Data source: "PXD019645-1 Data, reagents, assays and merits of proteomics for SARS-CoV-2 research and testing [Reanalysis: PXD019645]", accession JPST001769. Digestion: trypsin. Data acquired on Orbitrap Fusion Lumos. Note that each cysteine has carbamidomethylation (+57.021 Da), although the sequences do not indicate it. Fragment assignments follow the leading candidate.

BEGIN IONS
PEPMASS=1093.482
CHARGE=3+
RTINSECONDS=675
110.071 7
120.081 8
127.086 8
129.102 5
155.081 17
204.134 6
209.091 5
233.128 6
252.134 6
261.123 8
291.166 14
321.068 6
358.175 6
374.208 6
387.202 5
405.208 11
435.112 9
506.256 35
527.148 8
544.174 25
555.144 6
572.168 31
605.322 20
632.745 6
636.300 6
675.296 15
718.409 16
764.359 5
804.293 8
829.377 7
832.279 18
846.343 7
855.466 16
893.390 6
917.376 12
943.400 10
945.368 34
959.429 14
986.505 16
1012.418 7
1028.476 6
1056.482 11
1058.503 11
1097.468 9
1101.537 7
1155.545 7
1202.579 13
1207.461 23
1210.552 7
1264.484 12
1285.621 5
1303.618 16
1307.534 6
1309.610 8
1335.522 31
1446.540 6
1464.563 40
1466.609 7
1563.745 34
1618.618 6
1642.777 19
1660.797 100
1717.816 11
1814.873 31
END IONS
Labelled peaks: immonium H 110.071, immonium F 120.081, int PG-CO 127.086, y1-H2O+ 129.102, int PG 155.081, y2+ 204.134, int PY-CO 233.128, int PGP 252.134, int PY 261.123, y3+ 291.166, b2+ 321.068, int PPY 358.175, int PYL 374.208, y4-H2O+ 387.202, y4+ 405.208, b3+ 435.112, y5+ 506.256, a4+ 544.174, b4-NH3+ 555.144, b4+ 572.168, y6+ 605.322, b10++ 632.745, int PYLFD 636.300, int PPYTTD 675.296, y7+ 718.409, a6+ 804.293, b6+ 832.279, y8+ 855.466, a7+ 917.376, b7+ 945.368, y9+ 986.505, y10+ 1101.537, y11+ 1202.579, b9+ 1207.461, b10+ 1264.484, y12-H2O+ 1285.621, y12+ 1303.618, a11+ 1307.534, b11+ 1335.522, b12-H2O+ 1446.540, b12+ 1464.563, y14+ 1563.745, y15-H2O+ 1642.777, y15+ 1660.797, y16+ 1717.816, y17+ 1814.873
Interpretation: CCNHPYLFDGAEPGPPYTTDMHLVTNSGK
Confidence: 99%
Molecular formula: C142H208N38O46S3; Calculated monoisotopic mass: 3277.4267 Da; Bond coverage: 23 of 28; Order not shown by the fragments: P5-Y6, F8-D9, P16-Y17, G28-K29